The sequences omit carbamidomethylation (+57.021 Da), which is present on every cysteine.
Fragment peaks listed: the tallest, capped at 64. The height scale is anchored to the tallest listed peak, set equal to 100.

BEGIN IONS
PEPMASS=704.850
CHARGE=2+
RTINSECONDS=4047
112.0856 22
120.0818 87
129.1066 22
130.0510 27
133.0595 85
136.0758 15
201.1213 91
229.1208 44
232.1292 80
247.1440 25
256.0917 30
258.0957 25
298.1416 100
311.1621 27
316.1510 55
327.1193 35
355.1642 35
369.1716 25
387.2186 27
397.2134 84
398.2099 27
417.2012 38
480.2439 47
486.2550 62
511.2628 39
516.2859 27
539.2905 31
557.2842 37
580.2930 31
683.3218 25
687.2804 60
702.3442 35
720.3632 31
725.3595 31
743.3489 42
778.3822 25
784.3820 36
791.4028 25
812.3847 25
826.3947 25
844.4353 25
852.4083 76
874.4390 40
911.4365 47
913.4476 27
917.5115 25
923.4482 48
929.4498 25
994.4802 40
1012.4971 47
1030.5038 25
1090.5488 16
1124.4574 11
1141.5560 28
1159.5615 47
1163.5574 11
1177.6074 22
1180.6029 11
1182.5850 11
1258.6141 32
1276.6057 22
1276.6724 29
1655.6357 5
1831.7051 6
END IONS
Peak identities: 120.0818 imm F | 133.0595 y_1 | 201.1213 a_2 | 229.1208 b_2 | 232.1292 y_2 | 247.1440 internal FV | 298.1416 b_3-H2O | 316.1510 b_3 | 397.2134 b_4-H2O | 480.2439 y_4 | 486.2550 b_5 | 539.2905 b_6-H2O | 557.2842 b_6 | 725.3595 b_8-H2O | 743.3489 b_8 | 812.3847 b_9-H2O | 852.4083 y_8 | 911.4365 b_10-H2O | 923.4482 y_9 | 929.4498 b_10 | 994.4802 y_10 | 1012.4971 b_11-H2O | 1030.5038 b_11 | 1159.5615 b_12-H2O | 1163.5574 y_12-NH3 | 1180.6029 y_12 | 1258.6141 b_13-H2O
Candidate: DISVAAGESVTFVN
Posterior probability: 99%
Next best: none in contention
Elemental formula: C61H97N15O23; Calculated monoisotopic mass: 1407.6882 Da; Residues whose order the peaks leave open: D1-I2, G7-E8, S9-V10

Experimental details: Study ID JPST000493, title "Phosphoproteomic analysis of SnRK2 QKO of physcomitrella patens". Phosphopeptide analysis by LC-MS/MS on a TripleTOF 5600; identification with Mascot and label-free quantification with Skyline. Recorded for this sample: organism: Physcomitrella patens. The proteins had been digested by trypsin. Analysis was carried out on TripleTOF 5600.